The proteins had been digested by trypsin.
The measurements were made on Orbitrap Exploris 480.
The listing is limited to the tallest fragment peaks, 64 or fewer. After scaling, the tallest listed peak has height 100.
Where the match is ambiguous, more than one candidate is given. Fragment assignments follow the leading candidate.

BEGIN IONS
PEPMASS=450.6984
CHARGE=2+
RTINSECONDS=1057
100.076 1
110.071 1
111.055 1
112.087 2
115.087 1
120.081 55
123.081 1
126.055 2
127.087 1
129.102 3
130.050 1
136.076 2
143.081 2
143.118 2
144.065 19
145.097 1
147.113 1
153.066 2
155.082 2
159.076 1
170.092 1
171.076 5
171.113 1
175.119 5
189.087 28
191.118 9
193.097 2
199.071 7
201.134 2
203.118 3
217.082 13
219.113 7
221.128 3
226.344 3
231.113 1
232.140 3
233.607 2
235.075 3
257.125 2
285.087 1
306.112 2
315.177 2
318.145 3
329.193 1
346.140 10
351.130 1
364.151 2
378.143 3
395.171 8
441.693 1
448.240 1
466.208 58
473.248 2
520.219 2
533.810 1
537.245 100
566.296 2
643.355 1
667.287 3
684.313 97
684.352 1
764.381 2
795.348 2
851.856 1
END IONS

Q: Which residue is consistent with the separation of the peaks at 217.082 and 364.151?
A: The distance between the peaks is 147.069, which fits the residue mass of phenylalanine (F), 147.068.

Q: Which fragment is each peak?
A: 175.119 y1 +R; 232.140 y2 +G; 395.171 y3 +M[Dioxidation]; 466.208 y4 +A; 233.607 y4^2+; 537.245 y5 +A; 684.313 y6 +F; 217.082 b2 +DT; 364.151 b3 +F; 378.143 y3-NH3; 520.219 y5-NH3; 667.287 y6-NH3; 199.071 b2-H2O; 346.140 b3-H2O; 189.087 a2; 441.693 precursor-H2O^2+; 115.087 int. AA-CO; 143.081 int. AA; 191.118 int. FA-CO; 219.113 int. FA; 235.075 int. AM[Dioxidation]; 306.112 int. AAM[Dioxidation]; 112.087 imm(R-NH3); 120.081 imm(F)

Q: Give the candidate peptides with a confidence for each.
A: DTFAAM[Dioxidation]GR - probable

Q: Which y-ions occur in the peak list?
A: y1, y2, y3, y4, y5 and y6.

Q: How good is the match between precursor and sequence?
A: +1.7 ppm, based on a calculated m/z of 450.6976.